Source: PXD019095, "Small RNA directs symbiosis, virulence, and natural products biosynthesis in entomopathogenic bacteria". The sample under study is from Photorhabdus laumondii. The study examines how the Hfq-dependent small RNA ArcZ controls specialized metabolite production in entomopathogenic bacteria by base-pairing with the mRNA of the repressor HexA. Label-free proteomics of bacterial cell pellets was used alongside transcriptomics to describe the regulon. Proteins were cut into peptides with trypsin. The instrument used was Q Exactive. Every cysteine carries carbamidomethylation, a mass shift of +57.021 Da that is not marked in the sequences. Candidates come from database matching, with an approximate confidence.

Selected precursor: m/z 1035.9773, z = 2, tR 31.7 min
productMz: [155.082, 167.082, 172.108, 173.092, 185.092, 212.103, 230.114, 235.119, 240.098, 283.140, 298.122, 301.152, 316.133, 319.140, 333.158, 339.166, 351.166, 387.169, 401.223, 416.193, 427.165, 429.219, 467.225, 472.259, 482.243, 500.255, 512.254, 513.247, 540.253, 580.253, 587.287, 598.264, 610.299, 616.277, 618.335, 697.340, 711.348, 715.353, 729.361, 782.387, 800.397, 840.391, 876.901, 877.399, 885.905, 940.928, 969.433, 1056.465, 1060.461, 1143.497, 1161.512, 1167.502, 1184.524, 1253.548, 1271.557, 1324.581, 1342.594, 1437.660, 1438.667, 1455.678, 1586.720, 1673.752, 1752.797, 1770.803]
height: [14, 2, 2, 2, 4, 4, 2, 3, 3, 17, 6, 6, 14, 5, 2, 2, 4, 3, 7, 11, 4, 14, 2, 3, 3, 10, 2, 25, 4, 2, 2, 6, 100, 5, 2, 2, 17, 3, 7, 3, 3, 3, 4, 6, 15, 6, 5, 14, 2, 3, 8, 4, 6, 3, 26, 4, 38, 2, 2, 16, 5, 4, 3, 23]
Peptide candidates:
* ATQPSMIASQSEETPPPHY - 99%
Formula: C89H135N23O32S
Calculated mass: 2069.9364 Da
Explained intensity: 88%
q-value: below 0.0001
Source protein: Protein SlyX (slyX, Q7N9C0)
Protein's organism: Photorhabdus laumondii
Measured neutral mass: 2069.940 Da
Assigned peaks: b2-H2O at 155.082; PS-H2O internal at 167.082; b2 at 173.092; PS internal at 185.092; TQ-H2O internal at 212.103; TQ internal at 230.114; PH internal at 235.119; b3-H2O at 283.140; PSM-H2O internal at 298.122; b3 at 301.152; PSM internal at 316.133; y2 at 319.140; y3 at 416.193; PSMI internal at 429.219; b5-H2O at 467.225; PSMIA internal at 500.255; y4 at 513.247; PSMIAS internal at 587.287; b6-H2O at 598.264; y5 at 610.299; b6 at 616.277; y6 at 711.348; b7 at 729.361; b8-H2O at 782.387; b8 at 800.397; y7 at 840.391; y16-H2O(2+) at 876.901; y16-NH3(2+) at 877.399; y16(2+) at 885.905; y17-H2O(2+) at 940.928; y8 at 969.433; y9 at 1056.465; y10-NH3 at 1167.502; y10 at 1184.524; y11-H2O at 1253.548; y11 at 1271.557; y12-H2O at 1324.581; y12 at 1342.594; y13-H2O at 1437.660; y13-H2O isotope at 1438.667; y13 at 1455.678; y14 at 1586.720; y15 at 1673.752; y16 at 1770.803